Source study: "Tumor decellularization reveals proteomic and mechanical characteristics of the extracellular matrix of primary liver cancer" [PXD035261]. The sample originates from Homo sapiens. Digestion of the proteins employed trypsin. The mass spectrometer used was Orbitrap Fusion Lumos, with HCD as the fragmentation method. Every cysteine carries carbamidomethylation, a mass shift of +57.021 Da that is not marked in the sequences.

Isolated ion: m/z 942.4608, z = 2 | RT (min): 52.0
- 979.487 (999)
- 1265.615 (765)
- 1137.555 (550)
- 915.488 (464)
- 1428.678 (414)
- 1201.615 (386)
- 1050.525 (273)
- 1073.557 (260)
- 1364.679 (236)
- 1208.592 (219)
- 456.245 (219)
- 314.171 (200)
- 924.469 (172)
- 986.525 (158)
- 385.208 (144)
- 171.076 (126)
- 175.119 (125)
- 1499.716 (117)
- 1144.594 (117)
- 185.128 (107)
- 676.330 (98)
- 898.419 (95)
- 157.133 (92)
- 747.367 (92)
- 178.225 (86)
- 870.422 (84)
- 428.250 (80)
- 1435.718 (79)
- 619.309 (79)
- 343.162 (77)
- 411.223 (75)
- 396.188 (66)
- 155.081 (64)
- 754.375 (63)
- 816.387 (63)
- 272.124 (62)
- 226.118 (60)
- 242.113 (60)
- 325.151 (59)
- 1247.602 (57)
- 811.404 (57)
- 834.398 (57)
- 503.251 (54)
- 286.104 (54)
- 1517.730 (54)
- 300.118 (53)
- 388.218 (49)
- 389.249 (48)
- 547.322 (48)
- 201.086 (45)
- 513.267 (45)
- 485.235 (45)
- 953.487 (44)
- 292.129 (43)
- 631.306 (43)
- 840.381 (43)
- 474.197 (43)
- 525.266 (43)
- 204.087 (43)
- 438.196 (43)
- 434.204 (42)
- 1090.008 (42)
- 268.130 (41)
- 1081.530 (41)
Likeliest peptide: ALQ(deam)AAYGASAPSM(ox)TSATLR, 75%; ALQ(deam)AAYGASAP(ox)SMTSATLR, 25%
Assigned peaks (best match): 157.133 is a2; 175.119 is y1; 185.128 is b2; 201.086 is int(Q(deam)A); 272.124 is int(Q(deam)AA); 292.129 is int(AYG); 314.171 is b3; 343.162 is int(SAPS); 385.208 is b4; 389.249 is y3; 428.250 is a5; 456.245 is b5; 547.322 is y5; 619.309 is b6; 676.330 is b7; 747.367 is b8; 816.387 is b9-H2O; 834.398 is b9; 915.488 is y9-CH4SO; 979.487 is y9; 986.525 is y10-CH4SO; 1050.525 is y10; 1073.557 is y11-CH4SO; 1137.555 is y11; 1144.594 is y12-CH4SO; 1201.615 is y13-CH4SO; 1208.592 is y12; 1247.602 is y13-H2O; 1265.615 is y13; 1364.679 is y14-CH4SO; 1428.678 is y14; 1435.718 is y15-CH4SO; 1499.716 is y15